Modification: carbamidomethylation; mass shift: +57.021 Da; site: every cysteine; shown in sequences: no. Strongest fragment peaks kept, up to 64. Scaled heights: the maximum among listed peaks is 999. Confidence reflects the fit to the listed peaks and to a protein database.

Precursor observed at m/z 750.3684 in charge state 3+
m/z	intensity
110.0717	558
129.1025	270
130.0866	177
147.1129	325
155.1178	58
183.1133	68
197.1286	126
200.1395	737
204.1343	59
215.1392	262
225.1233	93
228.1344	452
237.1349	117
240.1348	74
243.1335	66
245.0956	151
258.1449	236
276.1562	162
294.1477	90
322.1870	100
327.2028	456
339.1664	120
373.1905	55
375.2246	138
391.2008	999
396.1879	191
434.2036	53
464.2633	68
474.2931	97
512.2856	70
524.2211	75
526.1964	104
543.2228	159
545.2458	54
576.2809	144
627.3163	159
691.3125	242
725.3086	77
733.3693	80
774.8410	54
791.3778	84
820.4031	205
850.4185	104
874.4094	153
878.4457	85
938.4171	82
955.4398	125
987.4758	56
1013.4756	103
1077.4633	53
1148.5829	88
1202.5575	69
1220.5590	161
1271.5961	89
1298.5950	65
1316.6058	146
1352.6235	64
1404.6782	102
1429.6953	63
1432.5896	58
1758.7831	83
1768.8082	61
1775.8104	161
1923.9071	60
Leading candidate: NIVHSANNHNTNISGSDVVEK
Reliability: firm, 99%
Mods: none | Molecular formula: C92H149N31O35 | Calculated monoisotopic mass: 2248.0832 Da | Precursor mass error: +0.1 ppm | Matched intensity: 50% | Bonds covered: 14 of 20 | Protein match: Uncharacterized protein LOC118267330 (LOC118267330, A0A9R0D1Z0) | Location: 888-908 | Species: Spodoptera frugiperda | Order not fixed by the main ion series: N1-I2, S5-N8, G15-D17
Peaks accounted for:
110.0717	H immonium
129.1025	y(1)-H2O
130.0866	y(1)-NH3
147.1129	y(1)
200.1395	a(2)
228.1344	b(2)
237.1349	VH internal
258.1449	y(2)-H2O
276.1562	y(2)
327.2028	b(3)
375.2246	y(3)
464.2633	b(4)
474.2931	y(4)
733.3693	y(7)
820.4031	y(8)
850.4185	b(8)
987.4758	b(9)
1148.5829	y(11)
1202.5575	b(11)
1298.5950	b(12)-H2O
1316.6058	b(12)
1429.6953	b(13)
1758.7831	b(17)-NH3
1768.8082	y(17)-NH3
1775.8104	b(17)

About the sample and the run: Species in the dataset: Spodoptera frugiperda and Trichoplusia ni. Recorded for this sample: strain: Sf21; material: cells; extract: tryptic peptides, high pH reversed-phase prefractionated; method: MaxQuant Andromeda peak list, HCD FTMS. The digest was prepared with trypsin. Fragment m/z values are singly charged equivalents where a charge could be assigned, and as recorded otherwise.